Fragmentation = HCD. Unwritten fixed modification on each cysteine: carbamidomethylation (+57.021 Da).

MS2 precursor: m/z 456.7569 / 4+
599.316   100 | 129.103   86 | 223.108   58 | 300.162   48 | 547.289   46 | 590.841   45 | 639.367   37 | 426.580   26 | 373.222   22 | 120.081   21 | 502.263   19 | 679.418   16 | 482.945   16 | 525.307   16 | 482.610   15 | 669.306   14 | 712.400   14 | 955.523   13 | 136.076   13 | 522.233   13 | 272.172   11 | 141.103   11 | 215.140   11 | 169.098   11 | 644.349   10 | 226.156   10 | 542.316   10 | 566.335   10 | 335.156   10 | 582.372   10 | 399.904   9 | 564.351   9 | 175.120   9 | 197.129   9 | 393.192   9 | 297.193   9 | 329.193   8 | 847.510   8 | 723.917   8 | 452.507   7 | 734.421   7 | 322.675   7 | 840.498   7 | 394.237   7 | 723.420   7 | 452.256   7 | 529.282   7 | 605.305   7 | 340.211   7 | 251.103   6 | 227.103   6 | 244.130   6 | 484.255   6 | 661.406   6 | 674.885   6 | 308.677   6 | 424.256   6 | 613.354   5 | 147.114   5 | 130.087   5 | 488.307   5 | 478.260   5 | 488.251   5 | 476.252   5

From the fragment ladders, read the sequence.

The 4+ precursor ion, m/z 456.7569, has neutral mass 1822.998 Da.

Reading the y ions from the C-terminus, with water plus a proton (19.018) as the start:
y1 175.120: +156.102 = R
y2 272.172: +97.052 = P
y3 373.222: +101.050 = T
y4 502.263: +129.041 = E
y5 599.316: +97.053 = P
y6 712.400: +113.084 = L/I
y7 840.498: +128.098 = K
y8 955.523: +115.025 = D
From the last y ion to the whole peptide (MH+): 868.48 = a stretch of undetermined residues

With a proton (1.007) as the starting point, the b ladder from the N-terminus reads:
b2 251.103: +250.096 = a gap that could be S + Y
b4 476.252: +225.149 = a gap that could be K + P
b5 547.289: +71.037 = A
b6 644.349: +97.060 = P

Joining the ladders at b 644.349 and y 955.523: 225.14 = a gap that could be K + P

What the steps support is <250.096><225.149>AP<225.14>DKLPETPR; they leave the rest open. L stands for leucine or isoleucine, which have the same mass.

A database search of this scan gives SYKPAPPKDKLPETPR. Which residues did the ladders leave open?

- SY: calculated 250.095, observed 250.096
- KP: calculated 225.148, observed 225.149
- PK: calculated 225.148, observed 225.14
Total: 1822.994 Da calculated, 1822.998 Da from the precursor.

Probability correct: 0.99
Fragment ions: immonium Y at 136.076, internal PA-CO at 141.103, internal PA at 169.098, y(1) at 175.120, a(2) at 223.108, internal KP at 226.156, internal PE at 227.103, internal KD at 244.130, b(2) at 251.103, y(2) at 272.172, internal KPA at 297.193, y(5)++ at 300.162, b(6)++ at 322.675, y(3) at 373.222, y(14)++++ at 394.237, y(11)+++ at 426.580, parent-H2O++++ at 452.256, parent-H2O++++ isotope at 452.507, b(4) at 476.252, y(13)+++ at 482.610, y(13)+++ isotope at 482.945, y(4)-H2O at 484.255, y(4) at 502.263, y(14)+++ at 525.307, b(5)-H2O at 529.282, y(9)++ at 542.316, b(5) at 547.289, internal PPKDK at 566.335, y(10)++ at 590.841, y(5) at 599.316, b(11)++ at 613.354, y(11)++ at 639.367, b(6) at 644.349, y(12)++ at 674.885, internal PPKDKL at 679.418, y(6) at 712.400, y(7) at 840.498, y(8) at 955.523